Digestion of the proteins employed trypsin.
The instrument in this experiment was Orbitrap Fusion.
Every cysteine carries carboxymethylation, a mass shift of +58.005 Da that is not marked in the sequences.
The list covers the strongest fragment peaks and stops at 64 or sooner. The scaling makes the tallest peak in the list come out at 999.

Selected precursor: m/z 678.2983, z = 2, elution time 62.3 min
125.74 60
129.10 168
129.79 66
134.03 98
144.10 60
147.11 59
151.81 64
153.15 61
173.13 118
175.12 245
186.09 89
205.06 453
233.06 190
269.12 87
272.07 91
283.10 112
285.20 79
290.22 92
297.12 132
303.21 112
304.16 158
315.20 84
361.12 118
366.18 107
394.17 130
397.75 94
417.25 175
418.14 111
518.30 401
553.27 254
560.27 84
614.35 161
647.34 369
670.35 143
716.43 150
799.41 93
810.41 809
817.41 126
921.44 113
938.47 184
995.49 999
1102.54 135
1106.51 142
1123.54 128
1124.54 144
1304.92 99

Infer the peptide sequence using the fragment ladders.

The precursor has m/z 678.2983 and charge 2+, which gives a neutral mass of 1354.582 Da.

With water plus a proton (19.018) as the starting point, the y ladder from the C-terminus reads:
y1 175.12: +156.10 = R
y2 304.16: +129.04 = E
y3 417.25: +113.09 = L/I
y4 518.30: +101.05 = T
y5 647.34: +129.04 = E
y6 810.41: +163.07 = Y
y7 938.47: +128.06 = Q
y8 995.49: +57.02 = G
y9 1123.54: +128.05 = Q
Whole peptide (MH+) minus the last y ion: 232.05 = a gap that could be A + C(+58.01)

With a proton (1.007) as the starting point, the b ladder from the N-terminus reads:
b2 233.06: +232.05 = a gap that could be A + C(+58.01)
b3 361.12: +128.06 = Q
b4 418.14: +57.02 = G

Result: [232.05 Da]QGQYETLER, incomplete where a mass is shown. L stands for leucine or isoleucine, which have the same mass.

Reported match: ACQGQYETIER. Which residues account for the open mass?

AC(+58.01) accounts for the 232.05 gap (calc. 232.052).
The peptide's calculated mass is 1354.582 Da.

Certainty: 0.99
Labelled peaks:
ion	m/z
y1	175.12
int(QG)	186.09
a2	205.06
b2	233.06
y2	304.16
b3	361.12
y3	417.25
b4	418.14
y4	518.30
y9-H2O²⁺	553.27
y5	647.34
y6	810.41
y7-NH3	921.44
y7	938.47
y8	995.49
y9-NH3	1106.51
y9	1123.54
y9+i	1124.54